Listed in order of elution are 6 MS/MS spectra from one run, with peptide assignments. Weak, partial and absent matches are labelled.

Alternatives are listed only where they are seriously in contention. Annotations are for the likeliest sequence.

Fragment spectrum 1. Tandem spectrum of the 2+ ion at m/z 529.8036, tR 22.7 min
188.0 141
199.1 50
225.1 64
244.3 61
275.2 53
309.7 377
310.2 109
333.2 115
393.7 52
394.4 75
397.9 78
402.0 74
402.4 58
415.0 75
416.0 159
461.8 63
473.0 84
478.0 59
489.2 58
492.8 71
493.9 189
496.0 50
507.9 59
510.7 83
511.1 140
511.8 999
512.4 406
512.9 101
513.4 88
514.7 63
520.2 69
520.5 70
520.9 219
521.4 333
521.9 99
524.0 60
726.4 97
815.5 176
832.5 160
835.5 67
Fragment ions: 333.2 = y(3), 309.7 = y(5) 2+, 832.5 = y(7), 726.4 = b(6), 815.5 = y(7)-NH3, 199.1 = a(2), 520.9 = parent-H2O 2+
Top candidate: IIVDRETGR
Confidence in the match: 80%
Next best: another sequence or form - 20%

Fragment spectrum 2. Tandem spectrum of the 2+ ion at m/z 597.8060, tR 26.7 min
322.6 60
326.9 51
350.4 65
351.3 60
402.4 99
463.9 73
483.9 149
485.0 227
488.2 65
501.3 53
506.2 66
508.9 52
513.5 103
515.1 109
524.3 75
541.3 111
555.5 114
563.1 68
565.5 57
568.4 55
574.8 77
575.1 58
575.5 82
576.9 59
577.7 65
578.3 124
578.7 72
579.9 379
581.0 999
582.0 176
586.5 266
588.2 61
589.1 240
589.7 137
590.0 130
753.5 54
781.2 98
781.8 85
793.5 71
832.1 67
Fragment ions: no ion series assigned
Top candidate: unidentified

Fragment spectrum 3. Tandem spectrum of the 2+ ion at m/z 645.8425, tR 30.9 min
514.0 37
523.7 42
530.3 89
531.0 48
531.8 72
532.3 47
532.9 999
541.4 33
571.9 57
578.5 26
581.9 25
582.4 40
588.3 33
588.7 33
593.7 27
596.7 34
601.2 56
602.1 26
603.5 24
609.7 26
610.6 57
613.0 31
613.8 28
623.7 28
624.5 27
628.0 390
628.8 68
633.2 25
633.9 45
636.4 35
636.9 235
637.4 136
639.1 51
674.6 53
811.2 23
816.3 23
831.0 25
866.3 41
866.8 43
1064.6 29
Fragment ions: no ion series assigned
Top candidate: not identified

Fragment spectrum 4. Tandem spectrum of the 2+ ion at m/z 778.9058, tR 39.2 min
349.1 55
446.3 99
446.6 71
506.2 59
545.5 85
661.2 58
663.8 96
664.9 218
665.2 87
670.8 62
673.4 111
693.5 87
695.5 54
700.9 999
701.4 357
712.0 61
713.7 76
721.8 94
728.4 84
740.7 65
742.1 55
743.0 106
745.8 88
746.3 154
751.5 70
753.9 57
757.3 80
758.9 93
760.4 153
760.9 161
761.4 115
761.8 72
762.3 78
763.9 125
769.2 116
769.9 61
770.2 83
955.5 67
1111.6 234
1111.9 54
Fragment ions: 349.1 = y(3), 446.3 = y(4), 545.5 = y(5), 673.4 = y(6), 700.9 = y(12) 2+, 1111.6 = b(10), 769.9 = parent-H2O 2+
Top candidate: GVPEQMEIKVPSDK
Confidence in the match: 90%
Modified residues: none
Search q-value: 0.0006

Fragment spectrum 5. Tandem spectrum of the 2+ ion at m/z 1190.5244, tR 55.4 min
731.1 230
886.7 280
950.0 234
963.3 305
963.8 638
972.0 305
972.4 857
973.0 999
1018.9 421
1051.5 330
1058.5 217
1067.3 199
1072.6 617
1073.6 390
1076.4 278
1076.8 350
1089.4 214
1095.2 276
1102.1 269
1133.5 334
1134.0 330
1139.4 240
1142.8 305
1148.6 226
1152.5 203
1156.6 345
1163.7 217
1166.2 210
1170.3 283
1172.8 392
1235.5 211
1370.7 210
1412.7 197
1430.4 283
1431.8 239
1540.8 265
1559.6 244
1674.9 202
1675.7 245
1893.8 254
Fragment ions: no ion series assigned
Top candidate: no peptide assigned

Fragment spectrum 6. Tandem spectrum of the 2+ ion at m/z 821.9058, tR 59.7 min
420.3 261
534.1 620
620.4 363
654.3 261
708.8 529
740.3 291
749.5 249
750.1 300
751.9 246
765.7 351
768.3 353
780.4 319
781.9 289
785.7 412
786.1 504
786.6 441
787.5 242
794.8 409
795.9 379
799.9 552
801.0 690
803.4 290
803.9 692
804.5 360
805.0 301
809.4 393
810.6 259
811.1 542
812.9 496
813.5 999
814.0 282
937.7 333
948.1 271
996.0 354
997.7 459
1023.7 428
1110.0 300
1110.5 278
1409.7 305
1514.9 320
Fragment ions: 420.3 = y(4), 1023.7 = y(9), 1514.9 = y(13), 620.4 = b(5), 997.7 = b(8), 1110.5 = b(9), 1409.7 = b(12), 749.5 = b(6)-H2O, 812.9 = parent-H2O 2+
Top candidate: KNDFDFTELLGESK
Confidence in the match: 90%
Modified residues: none
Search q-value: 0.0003

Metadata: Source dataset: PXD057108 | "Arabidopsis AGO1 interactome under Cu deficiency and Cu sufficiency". Derived from Arabidopsis thaliana. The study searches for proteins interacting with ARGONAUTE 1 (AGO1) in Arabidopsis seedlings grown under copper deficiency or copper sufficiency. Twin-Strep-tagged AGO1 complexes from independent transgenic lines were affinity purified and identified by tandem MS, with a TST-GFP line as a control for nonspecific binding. Sample conditions: strain: Col-0; material: seedlings; time: 12 days growth; extract: Strep-Tactin affinity purification of TST-AGO1 complexes. Protein cleavage by trypsin. The fragmentation method was CID, and the measurements were made on Orbitrap Fusion. Expect fragment mass errors of up to 0.5 m/z.